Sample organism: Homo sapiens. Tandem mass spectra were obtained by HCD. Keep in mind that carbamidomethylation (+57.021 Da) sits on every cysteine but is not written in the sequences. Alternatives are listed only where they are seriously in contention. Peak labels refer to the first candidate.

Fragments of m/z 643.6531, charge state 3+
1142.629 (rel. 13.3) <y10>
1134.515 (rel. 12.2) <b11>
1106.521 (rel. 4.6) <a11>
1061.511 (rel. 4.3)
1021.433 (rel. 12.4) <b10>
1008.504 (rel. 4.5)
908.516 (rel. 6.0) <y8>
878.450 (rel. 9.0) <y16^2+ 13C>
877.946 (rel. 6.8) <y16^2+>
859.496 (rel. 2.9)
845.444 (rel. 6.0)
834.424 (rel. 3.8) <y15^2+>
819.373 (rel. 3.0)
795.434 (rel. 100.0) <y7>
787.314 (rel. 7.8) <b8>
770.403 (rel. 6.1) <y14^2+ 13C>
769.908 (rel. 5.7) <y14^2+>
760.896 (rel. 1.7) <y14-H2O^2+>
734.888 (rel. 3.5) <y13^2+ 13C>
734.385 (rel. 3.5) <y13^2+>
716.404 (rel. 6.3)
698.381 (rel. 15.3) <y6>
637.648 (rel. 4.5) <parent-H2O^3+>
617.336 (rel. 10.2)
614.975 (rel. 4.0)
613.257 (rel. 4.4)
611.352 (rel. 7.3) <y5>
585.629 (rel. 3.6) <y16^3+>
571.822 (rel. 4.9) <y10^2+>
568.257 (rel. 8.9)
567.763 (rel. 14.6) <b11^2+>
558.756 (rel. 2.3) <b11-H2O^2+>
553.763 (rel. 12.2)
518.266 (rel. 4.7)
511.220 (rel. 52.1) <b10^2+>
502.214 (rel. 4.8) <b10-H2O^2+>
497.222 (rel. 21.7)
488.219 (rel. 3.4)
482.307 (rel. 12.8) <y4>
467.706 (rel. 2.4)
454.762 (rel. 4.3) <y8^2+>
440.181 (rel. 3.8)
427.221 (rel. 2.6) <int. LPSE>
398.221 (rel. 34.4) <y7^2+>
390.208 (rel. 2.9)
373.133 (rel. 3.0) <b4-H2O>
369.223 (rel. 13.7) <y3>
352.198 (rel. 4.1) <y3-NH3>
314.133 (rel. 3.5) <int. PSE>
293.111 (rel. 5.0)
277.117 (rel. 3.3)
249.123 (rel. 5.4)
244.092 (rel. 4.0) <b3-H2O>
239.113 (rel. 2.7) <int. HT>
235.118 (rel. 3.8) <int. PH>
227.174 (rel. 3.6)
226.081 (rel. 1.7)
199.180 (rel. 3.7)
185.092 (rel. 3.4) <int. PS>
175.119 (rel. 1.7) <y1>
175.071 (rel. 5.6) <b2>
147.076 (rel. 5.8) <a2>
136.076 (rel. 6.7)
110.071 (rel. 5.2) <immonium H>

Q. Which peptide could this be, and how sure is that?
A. SSSEASHTPHLPSELPPR
Probability: 0.99